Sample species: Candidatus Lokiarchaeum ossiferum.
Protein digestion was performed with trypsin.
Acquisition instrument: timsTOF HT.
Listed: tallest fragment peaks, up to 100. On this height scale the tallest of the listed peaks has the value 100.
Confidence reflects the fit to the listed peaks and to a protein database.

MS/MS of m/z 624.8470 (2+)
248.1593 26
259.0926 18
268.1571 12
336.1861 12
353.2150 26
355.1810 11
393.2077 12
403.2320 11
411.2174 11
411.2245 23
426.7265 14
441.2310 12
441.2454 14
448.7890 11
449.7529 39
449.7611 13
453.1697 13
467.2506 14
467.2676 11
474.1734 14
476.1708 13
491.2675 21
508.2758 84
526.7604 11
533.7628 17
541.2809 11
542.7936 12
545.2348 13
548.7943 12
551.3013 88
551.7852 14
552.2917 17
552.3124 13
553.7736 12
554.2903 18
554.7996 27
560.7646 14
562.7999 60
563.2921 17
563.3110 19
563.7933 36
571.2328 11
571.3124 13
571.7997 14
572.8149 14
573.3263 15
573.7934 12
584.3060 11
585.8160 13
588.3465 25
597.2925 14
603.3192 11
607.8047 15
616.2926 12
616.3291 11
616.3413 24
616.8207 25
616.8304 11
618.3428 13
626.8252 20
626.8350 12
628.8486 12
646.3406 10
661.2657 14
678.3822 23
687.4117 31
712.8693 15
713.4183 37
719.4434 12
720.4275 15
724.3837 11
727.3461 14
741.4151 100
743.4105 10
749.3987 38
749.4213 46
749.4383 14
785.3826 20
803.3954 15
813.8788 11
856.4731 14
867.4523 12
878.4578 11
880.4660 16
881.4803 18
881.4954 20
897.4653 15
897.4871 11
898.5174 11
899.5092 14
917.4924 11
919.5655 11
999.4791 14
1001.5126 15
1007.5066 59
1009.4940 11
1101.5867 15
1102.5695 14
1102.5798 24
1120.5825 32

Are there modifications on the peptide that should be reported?
No.

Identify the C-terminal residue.
Residue: lysine (K).

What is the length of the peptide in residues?
Peptide length = 11 residues.

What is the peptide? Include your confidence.
#1 KLEEAGIPYTK	almost certain

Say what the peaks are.
248.1593: y2
353.2150: b3-H2O
393.2077: y3-H2O
411.2245: y3
508.2758: y4
542.7936: b10-H2O 2+
551.7852: b10 2+
552.2917: y10-NH3 2+
554.2903: b5-NH3
571.3124: b5
616.3291: prec-NH3 2+
616.8304: prec-NH3 2+ 13C
678.3822: y6
713.4183: a7
724.3837: b7-NH3
741.4151: b7
749.4213: y7
878.4578: y8
1007.5066: y9
1102.5798: b10
1120.5825: y10

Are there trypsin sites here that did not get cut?
1 skipped, after K1.